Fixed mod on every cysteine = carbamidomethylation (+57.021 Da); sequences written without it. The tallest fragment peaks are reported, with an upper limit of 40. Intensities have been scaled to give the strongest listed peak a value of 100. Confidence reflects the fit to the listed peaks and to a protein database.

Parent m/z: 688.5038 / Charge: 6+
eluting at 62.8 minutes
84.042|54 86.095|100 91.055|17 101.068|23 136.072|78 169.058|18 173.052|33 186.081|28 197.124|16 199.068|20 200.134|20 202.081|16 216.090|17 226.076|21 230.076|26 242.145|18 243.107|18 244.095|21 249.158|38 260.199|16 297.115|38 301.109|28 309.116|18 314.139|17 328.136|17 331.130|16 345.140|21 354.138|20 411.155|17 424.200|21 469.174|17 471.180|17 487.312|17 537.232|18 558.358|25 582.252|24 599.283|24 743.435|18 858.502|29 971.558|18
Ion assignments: y2 = 260.199 | y4 = 487.312 | y5 = 558.358 | y7 = 743.435 | b2 = 173.052 | b6-H2O = 471.180 | int. QNA = 314.139 | immonium Q-NH3 = 84.042 | immonium L/I = 86.095 | immonium Q = 101.068 | immonium Y = 136.072
Sequence: DGTSGASGATGSNGQTYSQNAIQYLQDQQNILNNAANLLK 0.60; alternatively another sequence or form 0.40
Neutral mass: 4124.979 Da

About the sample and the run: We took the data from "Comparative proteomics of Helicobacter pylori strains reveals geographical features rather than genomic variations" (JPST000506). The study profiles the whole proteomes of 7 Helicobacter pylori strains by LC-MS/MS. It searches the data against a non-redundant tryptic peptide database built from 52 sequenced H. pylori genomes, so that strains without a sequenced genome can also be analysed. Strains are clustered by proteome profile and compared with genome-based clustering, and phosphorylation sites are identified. Digestion was done with trypsin.